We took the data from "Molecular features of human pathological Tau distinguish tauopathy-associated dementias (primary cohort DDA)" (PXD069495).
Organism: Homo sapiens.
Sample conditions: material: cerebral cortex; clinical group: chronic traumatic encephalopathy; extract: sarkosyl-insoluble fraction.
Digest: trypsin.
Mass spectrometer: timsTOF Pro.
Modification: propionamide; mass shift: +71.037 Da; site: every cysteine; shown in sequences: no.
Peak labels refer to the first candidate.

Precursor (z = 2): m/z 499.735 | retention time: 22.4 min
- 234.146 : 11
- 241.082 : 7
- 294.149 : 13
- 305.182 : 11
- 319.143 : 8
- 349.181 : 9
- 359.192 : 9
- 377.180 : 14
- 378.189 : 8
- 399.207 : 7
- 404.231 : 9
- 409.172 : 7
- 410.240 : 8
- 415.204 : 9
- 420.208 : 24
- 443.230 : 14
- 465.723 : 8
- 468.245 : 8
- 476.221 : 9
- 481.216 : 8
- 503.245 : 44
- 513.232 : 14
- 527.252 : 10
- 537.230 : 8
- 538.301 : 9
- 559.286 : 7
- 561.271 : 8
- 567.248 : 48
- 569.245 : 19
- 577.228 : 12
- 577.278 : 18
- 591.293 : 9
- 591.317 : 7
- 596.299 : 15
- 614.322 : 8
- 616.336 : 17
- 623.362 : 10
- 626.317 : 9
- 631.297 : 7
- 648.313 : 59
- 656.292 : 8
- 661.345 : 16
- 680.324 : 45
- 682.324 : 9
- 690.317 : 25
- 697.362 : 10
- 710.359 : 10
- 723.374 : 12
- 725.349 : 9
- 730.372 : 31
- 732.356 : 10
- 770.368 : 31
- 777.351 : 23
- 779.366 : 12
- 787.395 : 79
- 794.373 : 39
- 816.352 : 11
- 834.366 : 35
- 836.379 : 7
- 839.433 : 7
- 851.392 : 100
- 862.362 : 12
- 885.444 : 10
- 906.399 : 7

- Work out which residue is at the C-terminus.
  That is lysine (K).

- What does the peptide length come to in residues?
  9 residues.

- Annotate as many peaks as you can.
  y2 (234.146) | y3 (305.182) | b3 (319.143) | b4-NH3 (415.204) | y4 (420.208) | y5-CH4SO (503.245) | y5 (567.248) | y6-CH4SO (616.336) | y6 (680.324) | y7-CH4SO (730.372) | y7-NH3 (777.351) | y8-CH4SO (787.395) | y7 (794.373) | y8-NH3 (834.366) | y8 (851.392)

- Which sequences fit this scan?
  FGNLM[Oxidation]DASK
Estimated confidence: high, 99%